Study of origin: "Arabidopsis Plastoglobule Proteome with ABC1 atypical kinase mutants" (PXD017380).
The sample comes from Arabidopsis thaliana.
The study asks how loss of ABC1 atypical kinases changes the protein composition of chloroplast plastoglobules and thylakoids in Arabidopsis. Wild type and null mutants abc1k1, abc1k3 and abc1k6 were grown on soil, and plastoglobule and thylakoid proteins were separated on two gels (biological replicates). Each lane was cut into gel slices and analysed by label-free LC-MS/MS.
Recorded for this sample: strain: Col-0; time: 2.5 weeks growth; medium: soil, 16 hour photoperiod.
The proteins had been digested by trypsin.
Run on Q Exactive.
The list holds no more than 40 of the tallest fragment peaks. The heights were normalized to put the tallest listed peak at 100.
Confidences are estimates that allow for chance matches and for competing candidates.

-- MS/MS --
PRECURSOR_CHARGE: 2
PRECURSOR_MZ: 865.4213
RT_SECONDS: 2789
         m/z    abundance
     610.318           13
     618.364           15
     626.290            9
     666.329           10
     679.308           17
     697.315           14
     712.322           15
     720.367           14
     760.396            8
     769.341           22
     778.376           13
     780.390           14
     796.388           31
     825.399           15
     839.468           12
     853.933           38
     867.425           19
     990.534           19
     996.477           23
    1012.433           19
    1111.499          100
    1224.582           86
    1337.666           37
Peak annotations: 610.318 b7; 796.388 b9 +GE; 867.425 b10 +A; 996.477 b11 +E; 1111.499 b12 +D; 1224.582 b13 +L; 1337.666 b14 +L; 778.376 b9-H2O
Rank 1: VAGDGPLGEAEDLLYPGG 90%
Modified residues: none; Molecular formula: C76H116N18O28; Mass error: +4.3 ppm; Intensity explained: 57%; Neutral mass: 1728.828 Da